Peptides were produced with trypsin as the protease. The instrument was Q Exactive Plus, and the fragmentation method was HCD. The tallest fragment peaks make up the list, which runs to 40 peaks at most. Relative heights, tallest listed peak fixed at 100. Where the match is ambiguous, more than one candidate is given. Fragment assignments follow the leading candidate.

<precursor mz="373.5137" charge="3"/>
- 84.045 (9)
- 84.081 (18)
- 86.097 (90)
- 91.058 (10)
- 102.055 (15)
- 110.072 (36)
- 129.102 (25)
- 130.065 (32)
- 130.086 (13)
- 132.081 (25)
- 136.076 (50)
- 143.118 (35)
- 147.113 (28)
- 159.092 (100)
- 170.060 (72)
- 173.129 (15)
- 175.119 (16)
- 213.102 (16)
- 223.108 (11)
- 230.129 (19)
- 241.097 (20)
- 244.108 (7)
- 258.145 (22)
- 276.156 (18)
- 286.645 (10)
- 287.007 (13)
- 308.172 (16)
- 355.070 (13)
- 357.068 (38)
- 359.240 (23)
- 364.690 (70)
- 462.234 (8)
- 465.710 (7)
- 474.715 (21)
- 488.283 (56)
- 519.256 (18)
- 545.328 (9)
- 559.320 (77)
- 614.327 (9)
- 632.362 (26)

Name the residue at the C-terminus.
Lysine (K)

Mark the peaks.
147.113 is y1 +K | 276.156 is y2 +E | 462.234 is y3 +W | 519.256 is y4 +G | 474.715 is y7(2+) +HYE | 308.172 is b3 +GIH | 129.102 is y1-H2O | 130.086 is y1-NH3 | 258.145 is y2-H2O | 223.108 is y3-NH3(2+) | 465.710 is y7-H2O(2+) | 143.118 is a2 | 244.108 is int. GW | 84.045 is immonium E-H2O | 84.081 is immonium K-NH3 | 86.097 is immonium L/I | 102.055 is immonium E | 110.072 is immonium H | 136.076 is immonium Y | 159.092 is immonium W

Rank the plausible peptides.
GIHYEGWEK
Assignment confidence: confident
Not ruled out: -

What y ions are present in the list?
y1, y2, y3, y4 and y7.

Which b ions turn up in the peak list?
b3.